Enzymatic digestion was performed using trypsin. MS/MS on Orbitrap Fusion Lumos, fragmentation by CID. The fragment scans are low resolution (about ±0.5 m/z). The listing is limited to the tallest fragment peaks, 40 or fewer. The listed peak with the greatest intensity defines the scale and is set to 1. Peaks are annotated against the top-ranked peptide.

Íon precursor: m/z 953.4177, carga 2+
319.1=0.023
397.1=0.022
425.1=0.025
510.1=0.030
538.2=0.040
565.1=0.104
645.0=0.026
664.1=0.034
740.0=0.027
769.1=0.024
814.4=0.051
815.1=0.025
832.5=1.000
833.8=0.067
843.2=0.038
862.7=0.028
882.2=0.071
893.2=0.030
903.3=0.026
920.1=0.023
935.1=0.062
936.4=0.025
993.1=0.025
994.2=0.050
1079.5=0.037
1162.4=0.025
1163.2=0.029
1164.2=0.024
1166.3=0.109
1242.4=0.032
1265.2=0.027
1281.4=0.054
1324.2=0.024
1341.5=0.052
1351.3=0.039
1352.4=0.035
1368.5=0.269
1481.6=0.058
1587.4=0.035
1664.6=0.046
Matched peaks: 319.1 -> y2 +HY; 565.1 -> y4 +FV; 664.1 -> y5 +V; 893.2 -> y7 +ND; 1079.5 -> y9 +EG; 1166.3 -> y10 +S; 1281.4 -> y11 +D; 1368.5 -> y12 +S; 1481.6 -> y13 +I; 425.1 -> b4; 538.2 -> b5 +I; 1242.4 -> b12; 1341.5 -> b13 +V; 1587.4 -> b15 +FV; 1351.3 -> y12-NH3; 397.1 -> a4; 510.1 -> a5; 1352.4 -> y12-NH3 M+1
ID: GYGFISDSEGNDVFVHY
Confidence in the match: almost certain
Mods: none; Molecular formula: C87H116N20O29; Calculated mass: 1904.8217 Da; Backbone bonds with an ion: 9 of 16; Neutral mass: 1904.821 Da